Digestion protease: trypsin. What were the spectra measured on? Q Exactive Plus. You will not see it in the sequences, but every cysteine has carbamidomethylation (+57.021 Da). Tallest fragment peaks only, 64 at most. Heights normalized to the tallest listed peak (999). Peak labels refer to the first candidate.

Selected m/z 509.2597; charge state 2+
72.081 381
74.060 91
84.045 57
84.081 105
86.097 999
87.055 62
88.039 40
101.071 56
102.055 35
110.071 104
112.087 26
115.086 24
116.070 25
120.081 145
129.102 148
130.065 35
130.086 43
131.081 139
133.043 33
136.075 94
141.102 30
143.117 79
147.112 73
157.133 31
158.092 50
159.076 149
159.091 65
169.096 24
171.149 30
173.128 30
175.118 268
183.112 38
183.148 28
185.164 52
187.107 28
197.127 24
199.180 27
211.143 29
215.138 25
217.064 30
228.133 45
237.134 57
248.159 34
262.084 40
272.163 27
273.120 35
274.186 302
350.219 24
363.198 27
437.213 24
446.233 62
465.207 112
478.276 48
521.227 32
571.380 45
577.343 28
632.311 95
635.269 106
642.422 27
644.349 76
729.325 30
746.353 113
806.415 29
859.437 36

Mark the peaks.
y1	175.12
y2	274.19
y4	446.23
y5	632.31
y6	746.35
y7	859.44
b2	159.08
y1-NH3	158.09
y6-NH3	729.33
a2	131.08
internal-LN	228.13
immonium V	72.08
immonium L/I	86.10
immonium N	87.06
immonium D	88.04
immonium R-NH3	112.09
immonium W	159.09

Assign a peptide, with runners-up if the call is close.
SALNWGDVR
Chance of being right: 99%